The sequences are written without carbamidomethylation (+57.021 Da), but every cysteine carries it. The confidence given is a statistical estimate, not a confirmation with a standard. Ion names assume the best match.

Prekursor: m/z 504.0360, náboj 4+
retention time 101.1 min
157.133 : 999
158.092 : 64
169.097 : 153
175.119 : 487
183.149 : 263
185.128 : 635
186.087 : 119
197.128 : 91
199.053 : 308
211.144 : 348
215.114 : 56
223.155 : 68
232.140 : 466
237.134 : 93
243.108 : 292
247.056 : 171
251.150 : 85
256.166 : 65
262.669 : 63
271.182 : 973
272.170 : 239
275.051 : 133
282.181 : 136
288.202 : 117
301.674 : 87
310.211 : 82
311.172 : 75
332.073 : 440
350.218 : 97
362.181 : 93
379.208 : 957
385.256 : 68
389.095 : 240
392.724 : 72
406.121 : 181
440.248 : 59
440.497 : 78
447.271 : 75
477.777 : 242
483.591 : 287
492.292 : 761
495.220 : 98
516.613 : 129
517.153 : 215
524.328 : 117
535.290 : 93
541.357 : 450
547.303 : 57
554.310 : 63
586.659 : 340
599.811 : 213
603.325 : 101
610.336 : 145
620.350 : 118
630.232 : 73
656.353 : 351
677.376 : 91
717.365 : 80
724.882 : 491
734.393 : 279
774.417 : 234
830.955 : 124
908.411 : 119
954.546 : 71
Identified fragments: 157.133 (a2); 271.182 (y4(2+)); 185.128 (b2); 724.882 (y13(2+)); 175.119 (y1); 541.357 (y4); 656.353 (y12(2+)); 211.144 (int PL); 586.659 (y16(3+)); 483.591 (y13(3+)); 183.149 (int PL-28); 477.777 (y9(2+)); 774.417 (y14(2+)); 599.811 (y11(2+)); 169.097 (int AP); 610.336 (y17(3+)); 282.181 (int LAP); 516.613 (y14(3+)); 830.955 (y15(2+)); 524.328 (y4-17); 495.220 (int HLED); 350.218 (int LVH); 237.134 (int VH); 535.290 (y10(2+)); 251.150 (int HL); 310.211 (int PLV); 440.497 (y16(4+)+i); 447.271 (int PLVH); 392.724 (y7(2+)); 954.546 (y9); 223.155 (int HL-28); 256.166 (b3); 158.092 (y1-17); 262.669 (y4-17(2+)); 554.310 (y15(3+)); 440.248 (y16(4+))
What it could be: {"ALAPLVHLEDGLGADPIRR": 0.99}
Mods: none
Elemental formula: C89H149N27O26
Calculated mass: 2012.1167 Da
Intensity explained: 58%
Cleavages seen: 12 of 18
Species: Ruegeria pomeroyi

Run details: Organisms in this study: Alteromonas macleodii and Ruegeria pomeroyi DSS-3. The sample: strain: DSS-3; material: cells; medium: acetate. Enzyme: trypsin. What were the spectra measured on? Orbitrap Fusion.